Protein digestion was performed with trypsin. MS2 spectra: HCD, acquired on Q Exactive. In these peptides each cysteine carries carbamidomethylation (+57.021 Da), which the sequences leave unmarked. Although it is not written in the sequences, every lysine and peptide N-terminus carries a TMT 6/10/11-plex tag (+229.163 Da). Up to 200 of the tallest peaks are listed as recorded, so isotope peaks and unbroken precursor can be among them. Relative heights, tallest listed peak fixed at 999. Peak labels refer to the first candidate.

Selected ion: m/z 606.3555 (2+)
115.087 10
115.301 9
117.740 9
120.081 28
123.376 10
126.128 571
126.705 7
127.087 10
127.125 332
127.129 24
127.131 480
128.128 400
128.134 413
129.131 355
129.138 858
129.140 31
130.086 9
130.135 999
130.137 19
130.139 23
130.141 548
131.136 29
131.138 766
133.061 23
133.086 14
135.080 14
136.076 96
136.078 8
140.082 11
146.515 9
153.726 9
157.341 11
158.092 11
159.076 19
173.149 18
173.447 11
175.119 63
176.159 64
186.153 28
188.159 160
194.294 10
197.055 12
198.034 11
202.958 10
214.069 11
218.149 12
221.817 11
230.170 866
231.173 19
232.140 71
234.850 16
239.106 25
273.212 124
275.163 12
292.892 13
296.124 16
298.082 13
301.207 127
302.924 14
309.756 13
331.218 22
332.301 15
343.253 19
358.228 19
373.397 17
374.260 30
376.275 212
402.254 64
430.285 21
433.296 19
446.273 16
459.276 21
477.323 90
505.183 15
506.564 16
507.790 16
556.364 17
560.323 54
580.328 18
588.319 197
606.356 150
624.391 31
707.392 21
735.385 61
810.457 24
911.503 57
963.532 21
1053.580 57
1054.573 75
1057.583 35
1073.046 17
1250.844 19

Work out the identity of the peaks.
y1 +K (376.275) | y2 +T (477.323) | y3 +F (624.391) | y5 +GE (810.457) | y6 +T (911.503) | b1 +A (301.207) | b2 +T (402.254) | b3 +G (459.276) | b4 +E (588.319) | b5 +F (735.385) | a1 (273.212) | a2 (374.260) | a4 (560.323) | a5 (707.392) | p++ (606.356) | immonium F (120.081) | tag ion (230.170) | tag reporter (126.128) | tag reporter (127.125) | tag reporter (127.129) | tag reporter (127.131) | tag reporter (128.128) | tag reporter (128.134) | tag reporter (129.131) | tag reporter (129.138) | tag reporter (129.140) | tag reporter (130.135) | tag reporter (130.137) | tag reporter (130.139) | tag reporter (130.141) | tag reporter (131.136) | tag reporter (131.138) | tag ion M+1 (231.173)

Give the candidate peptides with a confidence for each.
ATGEFTK (confidence 0.95)

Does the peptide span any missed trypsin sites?
No site was missed.

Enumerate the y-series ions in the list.
y1, y2, y3, y5 and y6.

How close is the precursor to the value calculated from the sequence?
Compared with the calculated m/z (606.3554), the error amounts to +0.1 ppm.